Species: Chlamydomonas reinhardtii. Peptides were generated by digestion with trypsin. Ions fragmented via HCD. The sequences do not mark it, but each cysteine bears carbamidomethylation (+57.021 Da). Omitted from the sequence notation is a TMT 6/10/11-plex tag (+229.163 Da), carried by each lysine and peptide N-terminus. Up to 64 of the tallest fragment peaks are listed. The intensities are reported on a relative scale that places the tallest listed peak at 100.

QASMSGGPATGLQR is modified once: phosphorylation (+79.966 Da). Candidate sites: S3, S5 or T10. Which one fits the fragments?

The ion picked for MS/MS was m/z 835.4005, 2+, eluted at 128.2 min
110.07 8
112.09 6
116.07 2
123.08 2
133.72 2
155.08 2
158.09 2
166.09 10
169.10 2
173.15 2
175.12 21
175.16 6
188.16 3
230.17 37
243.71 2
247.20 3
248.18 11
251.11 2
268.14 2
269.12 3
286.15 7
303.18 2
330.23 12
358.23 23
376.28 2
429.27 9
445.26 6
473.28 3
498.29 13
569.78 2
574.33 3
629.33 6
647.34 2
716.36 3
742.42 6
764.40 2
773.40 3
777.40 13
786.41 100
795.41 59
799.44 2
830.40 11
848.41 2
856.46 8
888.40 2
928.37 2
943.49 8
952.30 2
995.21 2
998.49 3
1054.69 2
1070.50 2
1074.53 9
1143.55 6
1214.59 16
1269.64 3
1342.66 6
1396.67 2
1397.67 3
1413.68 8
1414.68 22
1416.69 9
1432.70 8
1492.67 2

S3 accounts for y10 at 943.49 and y11 at 1074.53, which S5 cannot do. Agreement with y9 at 856.46, y10 at 943.49 and y11 at 1074.53 is found for S3 but not for T10. It sits on S3: QAS[+79.9663]MSGGPATGLQR.

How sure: secure
Peaks accounted for: 112.09 = immonium R-NH3 | 155.08 = internal GP | 158.09 = y1-NH3 | 169.10 = internal PA | 175.12 = y1 | 230.17 = tag ion | 286.15 = y2-NH3 | 303.18 = y2 | 330.23 = a1 | 358.23 = b1 | 429.27 = b2 | 473.28 = y4 | 498.29 = b3-H3PO4 | 574.33 = y5 | 629.33 = b4-H3PO4 | 716.36 = b5-H3PO4 | 742.42 = y7 | 786.41 = parent-H3PO4^2 | 799.44 = y8 | 830.40 = b7-H3PO4 | 856.46 = y9 | 928.37 = b7 | 943.49 = y10 | 998.49 = b9-H3PO4 | 1074.53 = y11 | 1143.55 = y12-H3PO4 | 1214.59 = y13-H3PO4 | 1269.64 = b12-H3PO4